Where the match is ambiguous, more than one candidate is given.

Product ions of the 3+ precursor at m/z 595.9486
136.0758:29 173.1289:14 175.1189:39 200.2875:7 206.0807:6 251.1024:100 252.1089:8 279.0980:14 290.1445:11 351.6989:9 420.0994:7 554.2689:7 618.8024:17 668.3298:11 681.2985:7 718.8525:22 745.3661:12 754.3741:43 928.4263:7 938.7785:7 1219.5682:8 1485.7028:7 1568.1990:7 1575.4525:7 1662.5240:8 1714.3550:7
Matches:
1) DYATVEEFERDLE(me)R | speculative
2) DYATVEEFERD(me)LER | speculative
3) DYATVEEFER(me)DLER | speculative
4) DYATVEE(me)FERDLER | speculative
Same sequence; the site is what is uncertain.
Measured neutral mass: 1784.824 Da
What each peak is under the best match: 136.0758 [immonium Y] | 175.1189 [y1] | 251.1024 [a2] | 279.0980 [b2] | 351.6989 [y5++] | 618.8024 [y9++] | 668.3298 [y10++] | 718.8525 [y11++] | 745.3661 [y12-H2O++] | 754.3741 [y12++] | 1219.5682 [y9-NH3]

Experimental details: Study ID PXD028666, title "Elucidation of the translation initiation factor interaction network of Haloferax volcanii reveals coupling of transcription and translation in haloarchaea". Taxon: Haloferax volcanii. The sample: material: cytoplasmic extract, nickel affinity eluate; extract: His6-tag co-affinity isolation, tryptic digest. The digestion used trypsin. Fragmentation by HCD; spectra measured on LTQ Orbitrap Velos.